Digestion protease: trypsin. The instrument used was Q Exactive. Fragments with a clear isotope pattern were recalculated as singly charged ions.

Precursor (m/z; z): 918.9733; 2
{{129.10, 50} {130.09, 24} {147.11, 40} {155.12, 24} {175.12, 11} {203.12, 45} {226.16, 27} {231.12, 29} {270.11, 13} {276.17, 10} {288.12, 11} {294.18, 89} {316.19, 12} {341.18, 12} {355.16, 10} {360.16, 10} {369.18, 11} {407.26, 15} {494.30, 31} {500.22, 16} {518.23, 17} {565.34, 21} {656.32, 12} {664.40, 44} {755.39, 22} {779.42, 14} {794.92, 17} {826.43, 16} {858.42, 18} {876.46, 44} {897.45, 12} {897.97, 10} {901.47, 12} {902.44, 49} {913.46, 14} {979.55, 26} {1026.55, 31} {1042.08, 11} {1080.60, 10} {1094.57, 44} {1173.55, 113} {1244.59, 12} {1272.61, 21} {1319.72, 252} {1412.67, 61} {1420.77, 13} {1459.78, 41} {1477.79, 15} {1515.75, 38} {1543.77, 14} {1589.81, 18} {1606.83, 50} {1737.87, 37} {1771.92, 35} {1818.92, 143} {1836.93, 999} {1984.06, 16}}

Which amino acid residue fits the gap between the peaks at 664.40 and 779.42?
It works out to 115.02, which fits aspartate (D) (residue mass 115.03).

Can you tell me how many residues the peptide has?
A total of 17 residues.

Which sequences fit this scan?
VMEGTPKDTVDVASLFK
Reliability: 99%
Close rivals: none in contention

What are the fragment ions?
129.10 is y1-H2O, 130.09 is y1-NH3, 147.11 is y1, 203.12 is a2, 226.16 is int. PK, 231.12 is b2, 270.11 is int. EGT-H2O, 276.17 is y2-H2O, 288.12 is int. EGT, 294.18 is y2, 341.18 is int. PKD, 360.16 is b3, 407.26 is y3, 494.30 is y4, 500.22 is b5-H2O, 518.23 is b5, 565.34 is y5, 656.32 is int. PKDTVD, 664.40 is y6, 779.42 is y7, 794.92 is y15-H2O++, 979.55 is y9, 1094.57 is y10, 1173.55 is b11, 1272.61 is b12, 1319.72 is y12, 1412.67 is b14-H2O, 1420.77 is y13, 1459.78 is y14-H2O, 1477.79 is y14, 1543.77 is b15, 1589.81 is y15-NH3, 1606.83 is y15, 1737.87 is y16, 1836.93 is precursor